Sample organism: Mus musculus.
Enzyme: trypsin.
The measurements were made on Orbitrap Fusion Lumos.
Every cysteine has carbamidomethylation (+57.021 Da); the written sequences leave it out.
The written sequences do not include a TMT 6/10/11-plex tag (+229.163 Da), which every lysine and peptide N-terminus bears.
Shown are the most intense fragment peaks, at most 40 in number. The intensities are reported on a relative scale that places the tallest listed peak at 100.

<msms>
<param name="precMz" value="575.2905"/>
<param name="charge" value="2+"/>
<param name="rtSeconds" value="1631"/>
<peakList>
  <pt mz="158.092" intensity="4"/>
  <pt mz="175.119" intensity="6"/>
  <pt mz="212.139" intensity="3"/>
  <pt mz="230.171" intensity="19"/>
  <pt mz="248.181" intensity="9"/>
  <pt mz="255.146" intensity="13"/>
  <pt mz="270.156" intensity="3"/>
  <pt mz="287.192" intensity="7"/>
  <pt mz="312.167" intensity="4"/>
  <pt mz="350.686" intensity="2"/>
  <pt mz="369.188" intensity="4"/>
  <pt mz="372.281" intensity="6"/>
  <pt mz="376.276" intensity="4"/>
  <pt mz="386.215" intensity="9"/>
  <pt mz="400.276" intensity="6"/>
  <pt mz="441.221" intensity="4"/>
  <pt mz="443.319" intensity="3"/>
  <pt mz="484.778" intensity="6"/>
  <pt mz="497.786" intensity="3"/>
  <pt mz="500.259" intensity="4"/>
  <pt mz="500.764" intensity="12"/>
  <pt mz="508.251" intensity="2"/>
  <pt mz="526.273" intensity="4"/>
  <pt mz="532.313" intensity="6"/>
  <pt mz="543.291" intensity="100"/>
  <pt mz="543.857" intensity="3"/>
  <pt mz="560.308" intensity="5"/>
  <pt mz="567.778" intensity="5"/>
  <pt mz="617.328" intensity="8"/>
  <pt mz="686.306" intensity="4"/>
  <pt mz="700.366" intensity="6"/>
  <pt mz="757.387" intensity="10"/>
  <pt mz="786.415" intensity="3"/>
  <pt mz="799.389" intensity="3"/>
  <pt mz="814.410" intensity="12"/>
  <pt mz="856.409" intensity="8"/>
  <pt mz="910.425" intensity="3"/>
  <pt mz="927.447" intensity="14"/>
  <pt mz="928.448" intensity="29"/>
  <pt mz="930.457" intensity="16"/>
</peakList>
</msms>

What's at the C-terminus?
Arginine, written R.

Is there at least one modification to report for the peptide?
Yes. Present: oxidation on M5.

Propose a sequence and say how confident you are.
GLCGM[Oxidation]GGPR
Posterior probability: 99%

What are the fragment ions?
prec-CH4SO++ (543.291); cleaved tag (230.171); y2-NH3 (255.146); b7-CH4SO (814.410); b6-CH4SO (757.387); y4 (386.215); b4 (617.328); b1 (287.192); y1 (175.119); b2 (400.276); a2 (372.281); a3 (532.313); b5-CH4SO (700.366); b3 (560.308); y7-CH4SO (686.306); y6-CH4SO (526.273); y1-NH3 (158.092); y4-NH3 (369.188); y3-NH3 (312.167); y8-CH4SO (799.389)

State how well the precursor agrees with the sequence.
Error +2.7 ppm vs. calculated m/z 575.2889.